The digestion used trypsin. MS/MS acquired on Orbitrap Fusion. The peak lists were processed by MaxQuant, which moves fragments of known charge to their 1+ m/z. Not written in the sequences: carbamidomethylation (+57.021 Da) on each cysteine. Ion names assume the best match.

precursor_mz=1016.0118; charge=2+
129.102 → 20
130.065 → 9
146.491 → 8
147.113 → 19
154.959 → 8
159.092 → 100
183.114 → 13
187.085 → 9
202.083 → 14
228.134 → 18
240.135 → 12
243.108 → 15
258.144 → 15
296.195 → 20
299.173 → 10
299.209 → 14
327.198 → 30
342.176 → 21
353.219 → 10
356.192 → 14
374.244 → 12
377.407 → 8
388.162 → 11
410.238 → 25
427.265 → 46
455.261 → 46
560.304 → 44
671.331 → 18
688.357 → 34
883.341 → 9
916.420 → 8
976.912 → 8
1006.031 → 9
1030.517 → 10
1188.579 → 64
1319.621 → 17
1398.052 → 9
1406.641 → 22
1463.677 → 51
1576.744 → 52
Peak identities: 129.102 is y1-H2O, 147.113 is y1, 228.134 is int. VQ, 258.144 is y2-NH3, 299.173 is b4, 342.176 is int. NVQ, 356.192 is b5, 374.244 is y3, 427.265 is a6, 455.261 is b6, 560.304 is y5, 671.331 is y6-NH3, 688.357 is y6, 1030.517 is y9, 1188.579 is y11, 1319.621 is y12, 1406.641 is y13, 1463.677 is y14, 1576.744 is y15
Rank 1: GALGGVLGSMGTENVQGEVQK (0.99)
Precursor error: -0.6 ppm; Share of listed intensity explained: 60%; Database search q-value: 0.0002; Observed mass: 2030.009 Da; Stretches of unproven order: G1-G4, G11-T12, E13-V15, G17-E18, V19-Q20